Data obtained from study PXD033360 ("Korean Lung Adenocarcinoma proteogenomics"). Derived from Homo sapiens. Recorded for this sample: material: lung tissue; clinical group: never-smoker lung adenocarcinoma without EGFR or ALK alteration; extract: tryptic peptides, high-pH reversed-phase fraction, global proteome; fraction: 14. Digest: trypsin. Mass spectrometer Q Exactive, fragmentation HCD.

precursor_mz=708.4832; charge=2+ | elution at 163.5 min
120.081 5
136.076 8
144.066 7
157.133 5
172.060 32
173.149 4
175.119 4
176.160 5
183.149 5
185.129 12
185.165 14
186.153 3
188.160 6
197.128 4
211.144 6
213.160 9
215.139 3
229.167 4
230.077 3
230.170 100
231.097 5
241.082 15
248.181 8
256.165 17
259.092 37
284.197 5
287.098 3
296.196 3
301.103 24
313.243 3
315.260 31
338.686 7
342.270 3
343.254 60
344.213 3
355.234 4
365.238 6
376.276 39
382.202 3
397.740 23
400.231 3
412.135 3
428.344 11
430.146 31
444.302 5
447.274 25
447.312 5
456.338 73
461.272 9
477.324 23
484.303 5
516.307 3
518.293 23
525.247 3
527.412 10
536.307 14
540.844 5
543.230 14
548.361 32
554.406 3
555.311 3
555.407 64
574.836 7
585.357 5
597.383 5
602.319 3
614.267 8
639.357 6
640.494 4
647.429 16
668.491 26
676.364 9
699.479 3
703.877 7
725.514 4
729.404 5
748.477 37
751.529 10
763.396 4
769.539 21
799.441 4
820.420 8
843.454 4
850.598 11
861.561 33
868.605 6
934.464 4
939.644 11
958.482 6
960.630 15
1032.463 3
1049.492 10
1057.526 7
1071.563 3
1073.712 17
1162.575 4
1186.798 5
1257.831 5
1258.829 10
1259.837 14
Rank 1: [TMT6plex]-LLVITVATK[TMT6plex] (toss-up, 50%); alternatively [TMT6plex]-LLVLTVATK[TMT6plex] (toss-up, 50%)
Precursor neutral mass: 1414.952 Da
What each peak is, assuming the first:
- 376.276: y1+
- 477.324: y2+
- 548.361: y3+
- 647.429: y4+
- 748.477: y5+
- 861.561: y6+
- 960.630: y7+
- 1073.712: y8+
- 343.254: b1+
- 456.338: b2+
- 555.407: b3+
- 668.491: b4+
- 769.539: b5+
- 868.605: b6+
- 939.644: b7+
- 751.529: b5-H2O+
- 850.598: b6-H2O+
- 315.260: a1+
- 428.344: a2+
- 527.412: a3+
- 640.494: a4+
- 699.479: prec-H2O++
- 185.165: internal LV-CO
- 197.128: internal IT-H2O
- 213.160: internal LV
- 215.139: internal IT
- 230.170: intact tag